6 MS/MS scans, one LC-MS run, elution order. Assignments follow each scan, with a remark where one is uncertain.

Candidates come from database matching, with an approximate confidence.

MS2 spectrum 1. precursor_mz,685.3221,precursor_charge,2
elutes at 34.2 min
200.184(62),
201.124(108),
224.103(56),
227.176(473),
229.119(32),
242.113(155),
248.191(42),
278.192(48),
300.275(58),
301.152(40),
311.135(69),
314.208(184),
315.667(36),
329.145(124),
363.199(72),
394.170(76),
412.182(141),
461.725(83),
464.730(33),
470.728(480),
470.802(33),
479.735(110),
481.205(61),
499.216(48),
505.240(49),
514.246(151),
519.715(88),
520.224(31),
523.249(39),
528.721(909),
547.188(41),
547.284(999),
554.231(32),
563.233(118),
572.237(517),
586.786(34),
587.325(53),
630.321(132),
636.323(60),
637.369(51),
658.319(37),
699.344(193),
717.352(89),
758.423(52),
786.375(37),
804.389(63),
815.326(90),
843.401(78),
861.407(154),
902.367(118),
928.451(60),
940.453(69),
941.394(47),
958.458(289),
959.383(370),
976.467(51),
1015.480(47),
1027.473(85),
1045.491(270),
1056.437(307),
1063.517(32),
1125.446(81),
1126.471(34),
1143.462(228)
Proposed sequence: IISPGSST[Phospho]PSSTR
Confidence in the match: 95%
Elemental formula: C53H93N16O24P; Precursor mass error: +0.7 ppm; Observed mass: 1368.630 Da
Assignments:
mz,ion
363.199,y3
547.284,y5
815.326,y7
902.367,y8
959.383,y9
1056.437,y10
528.721,y10^2+
1143.462,y11
572.237,y11^2+
227.176,b2
314.208,b3
630.321,y6-H3PO4
315.667,y6-H3PO4^2+
717.352,y7-H3PO4
804.389,y8-H3PO4
861.407,y9-H3PO4
958.458,y10-H3PO4
479.735,y10-H3PO4^2+
519.715,y10-H2O^2+
1045.491,y11-H3PO4
523.249,y11-H3PO4^2+
563.233,y11-H2O^2+
201.124,internal-IS
224.103,internal-SPG-H2O
242.113,internal-SPG
329.145,internal-SPGS

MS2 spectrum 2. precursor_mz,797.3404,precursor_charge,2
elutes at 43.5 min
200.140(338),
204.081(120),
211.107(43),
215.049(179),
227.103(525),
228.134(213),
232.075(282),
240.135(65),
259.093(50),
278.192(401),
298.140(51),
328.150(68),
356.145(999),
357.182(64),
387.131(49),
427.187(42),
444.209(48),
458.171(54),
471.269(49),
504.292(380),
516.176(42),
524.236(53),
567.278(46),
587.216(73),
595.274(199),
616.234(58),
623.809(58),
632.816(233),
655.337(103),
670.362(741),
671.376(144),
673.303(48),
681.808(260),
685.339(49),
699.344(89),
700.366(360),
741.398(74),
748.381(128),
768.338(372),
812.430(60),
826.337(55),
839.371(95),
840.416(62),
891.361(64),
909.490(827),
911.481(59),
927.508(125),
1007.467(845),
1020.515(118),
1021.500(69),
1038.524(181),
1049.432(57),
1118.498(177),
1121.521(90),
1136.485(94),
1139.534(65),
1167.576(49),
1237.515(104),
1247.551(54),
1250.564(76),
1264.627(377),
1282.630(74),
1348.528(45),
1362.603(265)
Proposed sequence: NLETSSAFQSSS[Phospho]QK
Confidence in the match: 50%
Other candidates: NLETSSAFQSS[Phospho]SQK 25%; NLETSSAFQS[Phospho]SSQK 15%
Observed mass: 1592.666 Da
Assignments for the first candidate:
mz,ion
616.234,y5
891.361,y7
1049.432,y9
1237.515,y11
228.134,b2
357.182,b3
1139.534,y11-H3PO4
211.107,b2-NH3
200.140,a2

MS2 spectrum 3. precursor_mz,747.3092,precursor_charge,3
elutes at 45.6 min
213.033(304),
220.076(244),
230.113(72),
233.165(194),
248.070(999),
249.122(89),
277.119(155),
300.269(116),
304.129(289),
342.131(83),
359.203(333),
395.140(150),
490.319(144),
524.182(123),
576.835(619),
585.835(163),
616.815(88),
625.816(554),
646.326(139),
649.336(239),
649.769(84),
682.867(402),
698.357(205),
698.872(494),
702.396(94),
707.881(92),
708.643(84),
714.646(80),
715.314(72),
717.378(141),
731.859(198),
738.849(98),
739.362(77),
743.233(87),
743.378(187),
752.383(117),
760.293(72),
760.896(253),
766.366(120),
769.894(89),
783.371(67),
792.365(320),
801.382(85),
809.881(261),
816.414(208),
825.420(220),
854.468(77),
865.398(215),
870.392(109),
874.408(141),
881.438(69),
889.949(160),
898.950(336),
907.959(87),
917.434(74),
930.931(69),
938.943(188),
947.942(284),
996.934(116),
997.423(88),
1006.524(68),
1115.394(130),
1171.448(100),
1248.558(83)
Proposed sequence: SC[Carbamidomethyl]FESS[Phospho]PDPELKSRT[Phospho]PSR
Confidence in the match: 60%
Other candidates: SC[Carbamidomethyl]FESS[Phospho]PDPELKS[Phospho]RTPSR 25%; something else 15%
Observed mass: 2238.906 Da
Assignments for the first candidate:
mz,ion
359.203,y3
625.816,y10^2+
731.859,y12^2+
996.934,y16^2+
248.070,b2
395.140,b3
524.182,b4
1006.524,y8-H2O
576.835,y10-H3PO4^2+
616.815,y10-H2O^2+
682.867,y12-H3PO4^2+
766.366,y13-H3PO4^2+
809.881,y14-H3PO4^2+
874.408,y15-H3PO4^2+
947.942,y16-H3PO4^2+
220.076,a2
714.646,precursor-H3PO4^3+
249.122,internal-FE-CO
277.119,internal-FE
342.131,internal-DPE

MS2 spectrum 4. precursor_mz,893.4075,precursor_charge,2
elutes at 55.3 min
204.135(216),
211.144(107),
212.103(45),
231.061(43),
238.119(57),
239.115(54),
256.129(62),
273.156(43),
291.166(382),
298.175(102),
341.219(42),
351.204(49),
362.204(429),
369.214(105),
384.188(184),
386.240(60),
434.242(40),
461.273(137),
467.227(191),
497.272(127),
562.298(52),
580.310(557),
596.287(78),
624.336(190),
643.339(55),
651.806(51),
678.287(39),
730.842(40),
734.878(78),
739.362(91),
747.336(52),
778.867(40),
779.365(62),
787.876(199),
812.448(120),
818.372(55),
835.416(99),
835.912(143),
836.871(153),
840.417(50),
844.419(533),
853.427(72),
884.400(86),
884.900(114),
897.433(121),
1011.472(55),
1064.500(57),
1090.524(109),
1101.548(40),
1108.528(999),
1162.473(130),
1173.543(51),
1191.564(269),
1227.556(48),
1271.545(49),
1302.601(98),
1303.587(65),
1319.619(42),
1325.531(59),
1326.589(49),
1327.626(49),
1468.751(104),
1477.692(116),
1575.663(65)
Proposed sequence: LPSAQT[Phospho]PNGTDYVASGK
Confidence in the match: 99%
Elemental formula: C73H117N20O30P; Precursor mass error: +1.3 ppm; Observed mass: 1784.800 Da
Assignments:
mz,ion
204.135,y2
291.166,y3
362.204,y4
461.273,y5
624.336,y6
739.362,y7
840.417,y8
897.433,y9
1011.472,y10
1108.528,y11
1575.663,y15
836.871,y16^2+
211.144,b2
298.175,b3
369.214,b4
497.272,b5
678.287,b6
1162.473,b11
1325.531,b12
273.156,y3-H2O
1090.524,y11-H2O
1191.564,y12-H3PO4
596.287,y12-H3PO4^2+
1319.619,y13-H3PO4
1477.692,y15-H3PO4
787.876,y16-H3PO4^2+
351.204,b4-H2O
580.310,b6-H3PO4
1064.500,b11-H3PO4
1227.556,b12-H3PO4
341.219,a4
844.419,precursor-H3PO4^2+
884.400,precursor-H2O^2+
884.900,precursor-NH3^2+
212.103,internal-PN
238.119,internal-PSA-H2O
256.129,internal-PSA
384.188,internal-PSAQ

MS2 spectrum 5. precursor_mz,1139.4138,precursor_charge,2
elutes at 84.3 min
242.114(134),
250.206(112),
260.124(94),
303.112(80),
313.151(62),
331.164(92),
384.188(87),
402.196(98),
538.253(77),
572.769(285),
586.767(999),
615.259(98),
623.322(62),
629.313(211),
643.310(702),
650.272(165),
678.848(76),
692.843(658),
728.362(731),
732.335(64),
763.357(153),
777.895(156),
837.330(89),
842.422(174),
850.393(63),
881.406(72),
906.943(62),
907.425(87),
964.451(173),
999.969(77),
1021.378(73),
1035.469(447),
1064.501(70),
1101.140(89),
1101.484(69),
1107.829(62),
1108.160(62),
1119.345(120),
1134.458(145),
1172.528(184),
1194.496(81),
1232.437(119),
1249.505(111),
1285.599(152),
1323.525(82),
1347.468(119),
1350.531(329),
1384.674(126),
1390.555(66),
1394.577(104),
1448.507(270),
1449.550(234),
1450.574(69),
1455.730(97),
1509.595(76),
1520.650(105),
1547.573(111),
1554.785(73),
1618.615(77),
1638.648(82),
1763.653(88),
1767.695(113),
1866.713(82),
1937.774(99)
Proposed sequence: TSAAAC[Carbamidomethyl]AVTDLS[Phospho]DDS[Phospho]DFDEK
Confidence in the match: 99%
Elemental formula: C85H134N22O45P2S; Precursor mass error: +2.7 ppm; Observed mass: 2276.813 Da
Assignments:
mz,ion
538.253,y4
260.124,b3
331.164,b4
402.196,b5
732.335,b8
837.330,y7-H3PO4
1119.345,y9-H3PO4
1232.437,y10-H3PO4
1347.468,y11-H3PO4
1448.507,y12-H3PO4
1547.573,y13-H3PO4
1618.615,y14-H3PO4
242.114,b3-H2O
313.151,b4-H2O
384.188,b5-H2O
615.259,b7-H2O

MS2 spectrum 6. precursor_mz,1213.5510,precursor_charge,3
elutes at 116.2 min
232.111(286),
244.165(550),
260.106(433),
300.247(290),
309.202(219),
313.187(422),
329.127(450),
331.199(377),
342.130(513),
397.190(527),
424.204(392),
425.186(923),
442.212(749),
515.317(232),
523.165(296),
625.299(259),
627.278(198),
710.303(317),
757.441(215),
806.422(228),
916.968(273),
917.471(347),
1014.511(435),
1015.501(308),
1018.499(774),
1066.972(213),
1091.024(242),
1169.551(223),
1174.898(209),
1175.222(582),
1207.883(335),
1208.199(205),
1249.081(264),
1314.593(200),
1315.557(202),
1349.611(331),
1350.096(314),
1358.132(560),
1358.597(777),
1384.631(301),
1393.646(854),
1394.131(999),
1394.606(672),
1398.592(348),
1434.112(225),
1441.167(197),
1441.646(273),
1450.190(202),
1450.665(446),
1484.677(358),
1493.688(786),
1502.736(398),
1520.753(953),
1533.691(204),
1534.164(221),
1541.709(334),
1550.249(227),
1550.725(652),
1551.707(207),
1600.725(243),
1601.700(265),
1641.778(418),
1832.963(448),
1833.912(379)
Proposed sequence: QMS[Phospho]IISLASMNSDC[Carbamidomethyl]STPSKPTSESFDLELASPK
Confidence in the match: 98%
Elemental formula: C149H245N38O59PS3; Precursor mass error: +2.0 ppm; Observed mass: 3637.631 Da
Assignments:
mz,ion
244.165,y2
331.199,y3
515.317,y5
757.441,y7
1520.753,y14
1832.963,y17
916.968,y17^2+
1091.024,y20^2+
1249.081,y23^2+
1314.593,y24^2+
1358.132,y25^2+
1393.646,y26^2+
1450.190,y27^2+
1493.688,y28^2+
1550.249,y29^2+
260.106,b2
313.187,y3-H2O
1502.736,y14-H2O
1349.611,y25-NH3^2+
1384.631,y26-H2O^2+
1441.167,y27-H2O^2+
1441.646,y27-NH3^2+
1484.677,y28-H2O^2+
1541.709,y29-NH3^2+
329.127,b3-H3PO4
442.212,b4-H3PO4
523.165,b4-NH3
232.111,a2
1207.883,precursor-NH3^3+
917.471,y17^2+ iso1

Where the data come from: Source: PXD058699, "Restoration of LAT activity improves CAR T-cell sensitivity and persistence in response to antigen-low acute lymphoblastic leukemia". Species sampled: Homo sapiens. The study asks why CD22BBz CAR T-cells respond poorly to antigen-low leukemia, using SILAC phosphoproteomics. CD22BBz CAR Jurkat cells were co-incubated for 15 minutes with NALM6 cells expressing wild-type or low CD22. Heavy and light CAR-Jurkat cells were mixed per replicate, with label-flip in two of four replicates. Recorded for this sample: strain: Jurkat (CD22BBz CAR clone) co-incubated with NALM6; material: cells; time: 15 min co-incubation; extract: phosphopeptides (TiO2 and Fe-NTA enrichment); fraction: high pH fraction 5. Protease used: trypsin. Fragmentation: HCD; instrument: Q Exactive HF-X.